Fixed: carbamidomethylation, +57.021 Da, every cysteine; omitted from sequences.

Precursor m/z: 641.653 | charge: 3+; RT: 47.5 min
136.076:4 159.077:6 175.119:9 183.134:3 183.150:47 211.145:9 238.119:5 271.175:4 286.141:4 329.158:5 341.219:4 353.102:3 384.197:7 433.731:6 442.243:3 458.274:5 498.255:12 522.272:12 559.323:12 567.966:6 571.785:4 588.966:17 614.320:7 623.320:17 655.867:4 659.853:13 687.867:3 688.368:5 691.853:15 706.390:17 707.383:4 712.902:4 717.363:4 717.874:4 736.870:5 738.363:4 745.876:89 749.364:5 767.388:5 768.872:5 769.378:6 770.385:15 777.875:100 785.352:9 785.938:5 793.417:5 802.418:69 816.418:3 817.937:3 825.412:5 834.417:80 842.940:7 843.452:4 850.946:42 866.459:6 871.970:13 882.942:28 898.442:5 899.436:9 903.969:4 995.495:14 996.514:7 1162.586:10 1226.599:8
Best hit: GTPLGDRPMVEFTSM(+15.99)LR
Assignment confidence: confident, 99%
PTMs: oxidation on M15; Bonds covered: 11 of 16; Source protein: biotin synthase (FUG_LOCUS431632, A0A4E9EF55); Protein positions: 336-352; Observed mass: 1921.937 Da; Order taken from the database: G1-T2, P8-V10, S14-L16
Ion assignments:
y(1) +R: 175.119
y(4) +SM(+15.99)L: 522.272
y(5) +T: 623.320
y(6) +F: 770.385
y(7) +E: 899.436
y(10) +PMV: 1226.599
y(11)++ +R: 691.853
y(12)++ +D: 749.364
y(13)++ +G: 777.875
y(14)++ +L: 834.417
y(15)++ +P: 882.942
y(15)+++: 588.966
b(2) +GT: 159.077
y(2)-NH3: 271.175
y(4)-CH4SO: 458.274
y(5)-CH4SO: 559.323
y(6)-CH4SO: 706.390
y(11)-CH4SO++: 659.853
y(12)-CH4SO++: 717.363
y(13)-CH4SO++: 745.876
y(13)-H2O++: 768.872
y(14)-CH4SO++: 802.418
y(14)-H2O++: 825.412
y(15)-CH4SO++: 850.946
b(3)-H2O: 238.119
internal LGD: 286.141
internal GDR: 329.158
internal LGDR: 442.243
y(13)-H2O++ M+1: 769.378

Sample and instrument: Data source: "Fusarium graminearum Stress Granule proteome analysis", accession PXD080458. Sample species: Fusarium graminearum. Experimental condition: extract: stress granule-enriched fraction. Protein digestion was performed with trypsin. Tandem mass spectra were obtained on Q Exactive.